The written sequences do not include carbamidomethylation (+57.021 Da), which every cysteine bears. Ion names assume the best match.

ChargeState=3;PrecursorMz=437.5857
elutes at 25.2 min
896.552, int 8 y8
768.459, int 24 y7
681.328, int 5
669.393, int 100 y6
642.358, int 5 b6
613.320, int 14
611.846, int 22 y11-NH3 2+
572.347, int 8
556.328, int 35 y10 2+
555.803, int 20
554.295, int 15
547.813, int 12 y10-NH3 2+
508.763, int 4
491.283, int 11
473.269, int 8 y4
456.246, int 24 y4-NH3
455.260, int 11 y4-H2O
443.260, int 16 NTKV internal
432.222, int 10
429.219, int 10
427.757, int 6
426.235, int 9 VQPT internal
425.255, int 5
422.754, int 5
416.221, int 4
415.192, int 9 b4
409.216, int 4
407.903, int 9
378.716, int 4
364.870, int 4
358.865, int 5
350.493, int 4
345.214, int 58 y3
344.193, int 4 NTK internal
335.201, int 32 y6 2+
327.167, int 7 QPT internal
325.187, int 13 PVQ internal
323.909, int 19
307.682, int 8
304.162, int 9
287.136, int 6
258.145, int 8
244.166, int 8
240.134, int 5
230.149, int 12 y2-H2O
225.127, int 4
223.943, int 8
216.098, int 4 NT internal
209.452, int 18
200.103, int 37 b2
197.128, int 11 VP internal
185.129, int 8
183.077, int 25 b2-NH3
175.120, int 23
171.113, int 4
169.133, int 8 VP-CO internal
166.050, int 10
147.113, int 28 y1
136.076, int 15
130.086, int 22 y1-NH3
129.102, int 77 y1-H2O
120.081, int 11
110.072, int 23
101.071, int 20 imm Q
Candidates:
#1 AQNTKVPVQPTK (confidence 99%)
Molecular formula: C57H99N17O18 | Calculated mass: 1309.7354 Da | Error: -0.1 ppm | From protein: G2/mitotic-specific cyclin-B2 (CCNB2, O95067) | Taxon: Homo sapiens | Order not shown by the fragments: A1-Q2, N3-T4, P7-V8, P10-T11

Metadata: The sample analysed here came from Homo sapiens. Sample details: material: cultured breast cancer cells. Proteins were digested with trypsin. For these spectra the fragmentation method was HCD.